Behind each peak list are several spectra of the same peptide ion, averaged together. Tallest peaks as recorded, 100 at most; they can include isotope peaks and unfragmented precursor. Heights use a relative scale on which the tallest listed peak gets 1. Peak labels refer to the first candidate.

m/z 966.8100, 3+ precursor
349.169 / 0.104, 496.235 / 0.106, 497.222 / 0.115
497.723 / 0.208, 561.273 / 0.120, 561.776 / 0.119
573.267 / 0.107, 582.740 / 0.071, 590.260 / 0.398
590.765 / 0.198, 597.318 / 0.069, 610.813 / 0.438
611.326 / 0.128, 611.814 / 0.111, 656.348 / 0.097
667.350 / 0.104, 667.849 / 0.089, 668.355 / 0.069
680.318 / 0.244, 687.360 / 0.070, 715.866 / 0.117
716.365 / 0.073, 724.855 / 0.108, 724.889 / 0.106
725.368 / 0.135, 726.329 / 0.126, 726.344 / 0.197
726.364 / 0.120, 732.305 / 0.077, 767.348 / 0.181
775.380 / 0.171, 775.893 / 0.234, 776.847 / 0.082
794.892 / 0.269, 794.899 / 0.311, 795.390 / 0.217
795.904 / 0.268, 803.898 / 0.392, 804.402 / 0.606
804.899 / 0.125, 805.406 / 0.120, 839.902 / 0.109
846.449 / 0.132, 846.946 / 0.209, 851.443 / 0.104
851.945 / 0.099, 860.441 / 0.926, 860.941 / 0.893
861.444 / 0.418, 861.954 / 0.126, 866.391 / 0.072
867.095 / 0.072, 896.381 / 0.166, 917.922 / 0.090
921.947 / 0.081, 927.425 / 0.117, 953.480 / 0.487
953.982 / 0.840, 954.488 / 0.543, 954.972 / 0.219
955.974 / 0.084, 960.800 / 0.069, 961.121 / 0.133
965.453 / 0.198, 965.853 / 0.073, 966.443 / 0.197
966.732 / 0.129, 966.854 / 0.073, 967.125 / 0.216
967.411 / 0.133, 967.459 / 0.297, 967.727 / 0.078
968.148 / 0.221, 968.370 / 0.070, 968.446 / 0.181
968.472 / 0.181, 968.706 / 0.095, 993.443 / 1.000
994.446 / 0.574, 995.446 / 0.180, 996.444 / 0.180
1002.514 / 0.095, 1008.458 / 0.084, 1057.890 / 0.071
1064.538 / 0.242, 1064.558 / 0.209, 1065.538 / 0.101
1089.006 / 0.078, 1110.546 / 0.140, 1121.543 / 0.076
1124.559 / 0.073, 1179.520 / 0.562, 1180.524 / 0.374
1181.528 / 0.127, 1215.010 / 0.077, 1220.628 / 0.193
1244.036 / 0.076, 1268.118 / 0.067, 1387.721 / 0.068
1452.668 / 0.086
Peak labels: y3 349.169, y4 496.235, y6 680.318, y8 896.381, y9 993.443, y9++ 497.222, y10 1179.520, y10++ 590.260, y15++ 839.902, y17++ 917.922, b8 767.348, b9 866.391, b11 1064.538, b12 1121.543, b12++ 561.273, b13 1220.628, b13++ 610.813, b14++ 667.350, b15++ 724.889, b16++ 775.380, b17++ 803.898, b18++ 860.441, b19++ 953.480, b15-H2O++ 715.866, b17-H2O++ 794.899, b18-H2O++ 851.443, p-H2O+++ 960.800, p-NH3+++ 961.121, b12++ isotope 561.776, y10++ isotope 590.765, b14++ isotope 667.849, b14++ 2nd isotope 668.355, b15-H2O++ isotope 716.365, b16++ isotope 775.893, b17-H2O++ isotope 795.390, b17-H2O++ 2nd isotope 795.904, b17++ isotope 804.402, b17++ 2nd isotope 804.899, b17++ 3rd isotope 805.406, b18-H2O++ isotope 851.945, b18++ isotope 860.941, b18++ 2nd isotope 861.444, b18++ 3rd isotope 861.954, b19++ isotope 953.982, b19++ 2nd isotope 954.488, y9 isotope 994.446, y9 2nd isotope 995.446, y9 3rd isotope 996.444, b11 isotope 1065.538, y10 isotope 1180.524, y10 2nd isotope 1181.528
Rank 1: SAGLADHDVVVGVLDTGIWPESPSFSDK (almost certain, 99%)
Modifications: none; Formula: C129H196N32O44; Stretches of unproven order: S1-D8, E21-S22, P23-S24, S26-K28

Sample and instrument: The specimen is from Zea mays. The data were collected using CID fragmentation.